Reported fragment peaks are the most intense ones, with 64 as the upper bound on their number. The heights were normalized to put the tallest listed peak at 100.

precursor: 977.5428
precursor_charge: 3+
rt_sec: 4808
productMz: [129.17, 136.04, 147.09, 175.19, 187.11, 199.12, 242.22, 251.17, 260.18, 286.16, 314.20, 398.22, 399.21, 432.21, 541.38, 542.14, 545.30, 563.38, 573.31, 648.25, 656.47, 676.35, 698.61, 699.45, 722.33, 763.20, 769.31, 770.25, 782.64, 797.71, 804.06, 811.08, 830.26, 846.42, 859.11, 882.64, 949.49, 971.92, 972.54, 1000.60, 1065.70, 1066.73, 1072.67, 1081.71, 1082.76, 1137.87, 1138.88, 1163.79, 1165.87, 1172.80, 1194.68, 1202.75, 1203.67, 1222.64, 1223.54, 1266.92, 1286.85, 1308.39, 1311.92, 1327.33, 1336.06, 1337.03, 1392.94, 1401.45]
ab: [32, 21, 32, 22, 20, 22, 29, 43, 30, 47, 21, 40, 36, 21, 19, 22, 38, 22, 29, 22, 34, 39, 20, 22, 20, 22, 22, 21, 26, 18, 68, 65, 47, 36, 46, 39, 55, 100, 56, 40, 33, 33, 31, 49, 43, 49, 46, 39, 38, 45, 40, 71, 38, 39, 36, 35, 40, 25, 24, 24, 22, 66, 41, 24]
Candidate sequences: {"GDIIKEIYHQNVQNLTHLQVVEVLK": 0.99}
Monoisotopic mass: 2929.6025 Da
Share of listed intensity explained: 36%
Bond coverage: 11 of 24
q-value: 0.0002
Peaks accounted for:
  147.09 y1
  260.18 y2
  1165.87 y10
  1081.71 y18^2
  1202.75 y20^2
  1266.92 y21^2
  882.64 y22^3
  286.16 b3
  769.31 b7
  1311.92 b11
  1172.80 b20^2
  1222.64 b21^2
  1286.85 b22^2
  1336.06 b23^2
  129.17 y1-H2O
  242.22 y2-H2O
  1327.33 b23-H2O^2
  656.47 b6 or b11^2
  1392.94 b24^2 or y12
  971.92 precursor-H2O^3
  136.04 imm Y

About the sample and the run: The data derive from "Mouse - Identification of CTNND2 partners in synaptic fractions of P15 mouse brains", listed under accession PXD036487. The sample was taken from Mus musculus. Brain subcellular fractionation gave CHAPS-solubilised synaptic membranes; co-IP used anti-CTNND2 or IgG cross-linked to protein G magnetic beads; on-bead trypsin/LysC digestion; C18 StageTip desalting; LC-MS/MS on an Orbitrap Fusion. Sample details: strain: Swiss; material: brain synaptic membrane fraction; time: postnatal day 15. Protease: trypsin. Mass spectrometer: Orbitrap Fusion. Fragmentation method: HCD. Fragment m/z values are accurate only to about 0.5.